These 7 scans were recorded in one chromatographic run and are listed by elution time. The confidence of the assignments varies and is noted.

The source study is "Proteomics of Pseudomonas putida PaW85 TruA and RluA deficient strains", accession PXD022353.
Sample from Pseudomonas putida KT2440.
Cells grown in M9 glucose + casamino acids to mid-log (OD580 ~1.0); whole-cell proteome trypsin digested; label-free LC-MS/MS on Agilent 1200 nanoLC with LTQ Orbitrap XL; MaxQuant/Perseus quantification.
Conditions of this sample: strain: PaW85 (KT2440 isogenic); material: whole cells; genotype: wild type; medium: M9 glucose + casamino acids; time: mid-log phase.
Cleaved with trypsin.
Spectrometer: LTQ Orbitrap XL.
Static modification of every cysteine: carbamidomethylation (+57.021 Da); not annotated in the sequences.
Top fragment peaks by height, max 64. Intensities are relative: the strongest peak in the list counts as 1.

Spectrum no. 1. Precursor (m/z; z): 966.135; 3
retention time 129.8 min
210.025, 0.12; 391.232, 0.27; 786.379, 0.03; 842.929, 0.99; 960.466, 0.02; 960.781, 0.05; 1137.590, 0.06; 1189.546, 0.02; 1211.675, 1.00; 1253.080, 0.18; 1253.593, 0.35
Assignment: FRSEYSATGVETDRASTAGINYQPFK picked at isotope +1
P(correct): 55%
Alternatives: none
Ion assignments: {"391.23": "y3", "1253.08": "b23(2+)"}

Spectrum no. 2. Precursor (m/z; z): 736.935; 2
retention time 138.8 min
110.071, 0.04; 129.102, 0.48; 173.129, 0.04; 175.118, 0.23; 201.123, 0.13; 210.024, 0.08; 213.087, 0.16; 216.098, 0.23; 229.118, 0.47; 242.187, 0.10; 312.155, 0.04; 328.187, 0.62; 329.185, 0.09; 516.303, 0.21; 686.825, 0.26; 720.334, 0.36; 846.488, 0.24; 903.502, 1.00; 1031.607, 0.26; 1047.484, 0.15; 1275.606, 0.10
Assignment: VEVLKGPAAVLYGR picked at isotope +1
P(correct): 65%
Alternatives: VEVIKGPAAVLYGR picked at isotope +1 [25%]
These differ only by I and L, which have the same mass.
Ion assignments under the best match: {"175.12": "y1", "846.49": "y8", "903.50": "y9", "1031.61": "y10", "516.30": "y10(2+)", "229.12": "b2", "328.19": "b3", "201.12": "a2", "242.19": "int(LK)"}

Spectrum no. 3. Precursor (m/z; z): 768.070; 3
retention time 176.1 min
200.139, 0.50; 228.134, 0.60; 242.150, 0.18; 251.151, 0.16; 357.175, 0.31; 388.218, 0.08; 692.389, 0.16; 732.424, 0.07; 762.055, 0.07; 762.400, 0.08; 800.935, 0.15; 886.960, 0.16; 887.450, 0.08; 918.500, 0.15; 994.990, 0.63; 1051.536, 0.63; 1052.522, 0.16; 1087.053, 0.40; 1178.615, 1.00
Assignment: KALSEGDFELAEHLLGRPYR picked at isotope +1
P(correct): 90%
Alternatives: none
Ion assignments: {"800.94": "y13(2+)", "886.96": "y15(2+)", "994.99": "y17(2+)", "1051.54": "y18(2+)", "1087.05": "y19(2+)", "200.14": "b2", "762.06": "precursor-NH3(3+)", "251.15": "int(HL)"}

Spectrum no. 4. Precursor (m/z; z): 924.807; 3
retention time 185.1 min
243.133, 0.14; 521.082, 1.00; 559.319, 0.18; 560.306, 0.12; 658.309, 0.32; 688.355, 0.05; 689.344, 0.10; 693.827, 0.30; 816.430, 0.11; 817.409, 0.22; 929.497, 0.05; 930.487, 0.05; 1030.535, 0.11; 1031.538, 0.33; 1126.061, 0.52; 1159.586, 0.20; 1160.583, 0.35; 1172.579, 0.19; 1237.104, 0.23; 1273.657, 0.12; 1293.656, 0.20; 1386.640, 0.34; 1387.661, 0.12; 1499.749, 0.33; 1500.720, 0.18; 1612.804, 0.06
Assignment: SVLEAENSAEREALLETLQ[Deamidated]EGQQVK
P(correct): 30%
Alternatives: SVLEAENSAEREALLETLQEGQ[Deamidated]QVK [30%]; SVLEAENSAEREALLETLQEGQQ[Deamidated]VK [25%]
The fragments leave the site open.
Ion assignments under the best match: {"559.32": "y5", "688.36": "y6", "817.41": "y7", "930.49": "y8", "1031.54": "y9", "1160.58": "y10", "1273.66": "y11", "1172.58": "y21(2+)", "1237.10": "y22(2+)", "1293.66": "y23(2+)", "658.31": "b12(2+)", "1386.64": "b13", "693.83": "b13(2+)", "1499.75": "b14", "1612.80": "b15", "243.13": "int(LE)"}

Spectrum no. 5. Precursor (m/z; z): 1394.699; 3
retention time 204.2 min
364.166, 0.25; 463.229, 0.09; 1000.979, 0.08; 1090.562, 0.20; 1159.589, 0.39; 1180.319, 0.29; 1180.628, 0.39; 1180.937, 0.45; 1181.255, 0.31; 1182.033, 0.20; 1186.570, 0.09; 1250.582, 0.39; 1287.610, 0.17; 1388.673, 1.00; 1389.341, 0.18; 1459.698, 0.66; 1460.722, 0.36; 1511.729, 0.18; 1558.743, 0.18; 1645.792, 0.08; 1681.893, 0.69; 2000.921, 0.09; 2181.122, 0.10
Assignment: SFYEDPSRPYGVNNKVFPNVGMPNVLVGLQGNQVVGCK picked at isotope +2
P(correct): 25%
Alternatives: SFYEDPSRPYGVN[Deamidated]NKVFPNVGMPNVLVGLQGNQVVGCK picked at isotope +1 [15%]; SFYEDPSRPYGVNN[Deamidated]KVFPNVGMPNVLVGLQGNQVVGCK picked at isotope +1 [10%]; SFYEDPSRPYGVNNKVFPN[Deamidated]VGMPNVLVGLQGNQVVGCK picked at isotope +1 [5%]
The 1 Da shift has two readings: isotope or deamidation.
Ion assignments under the best match: {"364.17": "y3", "463.23": "y4", "1159.59": "y11", "1681.89": "y16", "1090.56": "y21(2+)", "2000.92": "b17", "1000.98": "b17(2+)"}

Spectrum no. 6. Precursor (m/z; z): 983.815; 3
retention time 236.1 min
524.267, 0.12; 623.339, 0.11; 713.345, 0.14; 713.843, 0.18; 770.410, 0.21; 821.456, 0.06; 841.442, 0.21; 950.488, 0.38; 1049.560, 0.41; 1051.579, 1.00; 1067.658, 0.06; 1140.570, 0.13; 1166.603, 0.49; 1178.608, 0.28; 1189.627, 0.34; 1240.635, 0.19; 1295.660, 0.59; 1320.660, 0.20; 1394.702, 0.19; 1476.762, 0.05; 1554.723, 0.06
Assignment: VSILHDGVEVESCEVEDPLAFVETFK picked at isotope +1
P(correct): 99%
Alternatives: none
Ion assignments: {"524.27": "y4", "623.34": "y5", "770.41": "y6", "841.44": "y7", "1051.58": "y9", "1166.60": "y10", "1295.66": "y11", "1394.70": "y12", "821.46": "b8", "950.49": "b9", "1049.56": "b10", "1178.61": "b11", "713.35": "b13(2+)", "1554.72": "b14", "713.84": "b13(2+) iso1"}

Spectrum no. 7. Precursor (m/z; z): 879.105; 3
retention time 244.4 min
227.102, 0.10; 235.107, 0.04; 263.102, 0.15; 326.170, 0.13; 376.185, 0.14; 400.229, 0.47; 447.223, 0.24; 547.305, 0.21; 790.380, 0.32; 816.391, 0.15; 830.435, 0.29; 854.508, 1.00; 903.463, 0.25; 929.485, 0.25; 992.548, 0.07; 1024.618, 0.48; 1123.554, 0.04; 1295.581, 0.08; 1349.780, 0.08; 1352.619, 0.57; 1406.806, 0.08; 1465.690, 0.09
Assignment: ATQMALEAIQILGGN[Deamidated]GYINEFPAGR
P(correct): 85%
Alternatives: none
Ion assignments: {"400.23": "y4", "547.31": "y5", "790.38": "y7", "903.46": "y8", "1123.55": "y10", "1295.58": "y12", "1352.62": "y13", "1465.69": "y14", "816.39": "b8", "929.49": "b9"}